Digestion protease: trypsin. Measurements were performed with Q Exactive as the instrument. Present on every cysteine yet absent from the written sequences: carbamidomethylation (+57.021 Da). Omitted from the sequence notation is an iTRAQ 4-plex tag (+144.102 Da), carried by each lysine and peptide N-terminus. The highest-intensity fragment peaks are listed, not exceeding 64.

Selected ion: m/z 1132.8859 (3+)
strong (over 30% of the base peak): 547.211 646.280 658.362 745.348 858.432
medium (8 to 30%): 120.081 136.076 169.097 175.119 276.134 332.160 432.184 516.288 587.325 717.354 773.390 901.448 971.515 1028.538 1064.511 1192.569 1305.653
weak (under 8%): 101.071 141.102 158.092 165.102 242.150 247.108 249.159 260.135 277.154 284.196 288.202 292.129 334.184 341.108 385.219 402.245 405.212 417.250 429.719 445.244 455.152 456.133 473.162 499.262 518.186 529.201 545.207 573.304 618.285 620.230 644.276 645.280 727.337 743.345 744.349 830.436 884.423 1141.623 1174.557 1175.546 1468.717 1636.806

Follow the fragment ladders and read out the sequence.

The 3+ precursor ion, m/z 1132.8859, has neutral mass 3395.636 Da.

The y-ion series, read from the C-terminus, with a start of 19.018 (water plus a proton):
y1 175.119: +156.101 = R
y2 288.202: +113.083 = L/I
y3 402.245: +114.043 = N
y4 516.288: +114.043 = N
y5 587.325: +71.037 = A
y6 658.362: +71.037 = A
y7 773.390: +115.028 = D
y8 901.448: +128.058 = Q
y9 1064.511: +163.063 = Y
y10 1192.569: +128.058 = Q
y11 1305.653: +113.084 = L/I
y12 1468.717: +163.064 = Y
y14 1636.806: +168.089 = tentatively A + P, order unknown
Interval from the last y ion to the full peptide (MH+): 1759.84 = a gap, left open

b-ion series, N-terminus onward, starting at 1.007 (a proton):
b1 260.135: +259.128 = D with the terminal +144.10
b3 432.184: +172.049 = tentatively D + G, order unknown
b4 547.211: +115.027 = D
b5 646.280: +99.069 = V
b6 745.348: +99.068 = V
b7 858.432: +113.084 = L/I
b8 971.515: +113.083 = L/I
b9 1028.538: +57.023 = G
b10 1141.623: +113.085 = L/I

Between the cleavages of b 1141.623 and y 1636.806, by the precursor mass: 619.22 = a gap, left open

Putting the steps together: D<172.049>DVVLLGL<619.22><168.089>YLQYQDAANNLR. This is not a full sequence. L stands for leucine or isoleucine, which have the same mass.

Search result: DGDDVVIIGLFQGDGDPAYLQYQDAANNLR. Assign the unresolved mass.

172.049 = GD (calculated 172.048)
619.22 = FQGDGD (calculated 619.224)
168.089 = PA (calculated 168.090)
The peptide's calculated mass is 3395.639 Da.

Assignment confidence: 0.99
What each peak is: 101.071: immonium Q; 120.081: immonium F; 136.076: immonium Y; 141.102: internal-PA-CO; 158.092: y1-NH3; 169.097: internal-PA; 175.119: y1; 242.150: internal-LQ; 249.159: internal-YL-CO; 260.135: b1; 276.134: internal-FQ; 277.154: internal-YL; 284.196: internal-IIG; 288.202: y2; 292.129: internal-QY; 332.160: internal-PAY; 385.219: y3-NH3; 402.245: y3; 405.212: internal-YLQ; 432.184: b3; 445.244: internal-PAYL; 499.262: y4-NH3; 516.288: y4; 529.201: b4-H2O; 547.211: b4; 573.304: internal-PAYLQ; 587.325: y5; 618.285: a5; 646.280: b5; 658.362: y6; 717.354: a6; 727.337: b6-H2O; 745.348: b6; 773.390: y7; 830.436: a7; 858.432: b7; 884.423: y8-NH3; 901.448: y8; 971.515: b8; 1028.538: b9; 1064.511: y9; 1141.623: b10; 1174.557: y10-H2O; 1175.546: y10-NH3; 1192.569: y10; 1305.653: y11; 1468.717: y12; 1636.806: y14